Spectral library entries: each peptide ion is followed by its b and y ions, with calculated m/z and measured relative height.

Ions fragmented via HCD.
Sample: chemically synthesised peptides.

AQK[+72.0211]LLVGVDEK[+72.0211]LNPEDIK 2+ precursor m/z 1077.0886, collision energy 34
147.113	18	y1+
200.103	14	b2+
260.197	7	y2+
400.219	100	b3+
513.303	27	b4+
601.319	81	y5+
626.387	11	b5+
715.362	31	y6+
782.477	9	b7+
828.446	19	y7+
1272.632	19	y10+
1428.722	61	y12+
1527.790	31	y13+
1640.874	11	y14+

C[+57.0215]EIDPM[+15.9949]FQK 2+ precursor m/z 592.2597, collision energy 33
147.113	100	y1+
275.171	6	y2+
333.668	5	y5++
422.240	9	y3+
569.275	6	y4+
666.328	69	y5+
781.355	17	y6+
894.439	12	y7+

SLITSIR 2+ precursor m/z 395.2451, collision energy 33
175.119	34	y1+
201.123	19	b2+
288.203	3	y2+
295.187	2	y5++
314.207	1	b3+
375.235	9	y3+
415.255	1	b4+
476.283	51	y4+
589.367	100	y5+
702.451	3	y6+

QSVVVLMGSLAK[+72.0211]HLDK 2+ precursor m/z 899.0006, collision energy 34
147.113	26	y1+
216.098	34	b2+
315.166	86	b3+
375.224	13	y3+
414.235	48	b4+
512.283	65	y4+
712.399	24	y5+
783.436	23	y6+
983.552	17	y8+
1040.573	96	y9+
1171.614	100	y10+
1284.698	86	y11+
1285.718	48	b12+
1383.766	59	y12+
1482.835	28	y13+

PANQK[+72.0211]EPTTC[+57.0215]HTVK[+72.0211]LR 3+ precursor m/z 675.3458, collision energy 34
169.097	60	b2+
175.119	100	y1+
283.140	28	b3+
288.203	28	y2+
411.199	25	b4+
413.251	19	y6++
419.209	89	b7++
488.319	37	y3+
587.388	39	y4+
688.435	59	y5+
740.357	47	b6+
768.859	47	b13++
825.494	49	y6+
837.410	41	b7+

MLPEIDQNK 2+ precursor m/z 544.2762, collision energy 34
147.113	11	y1+
245.132	12	b2+
261.156	7	y2+
389.214	12	y3+
422.214	100	y7++
471.227	2	b4+
504.241	19	y4+
617.325	42	y5+
746.368	36	y6+
827.397	2	b7+
843.421	80	y7+
956.505	3	y8+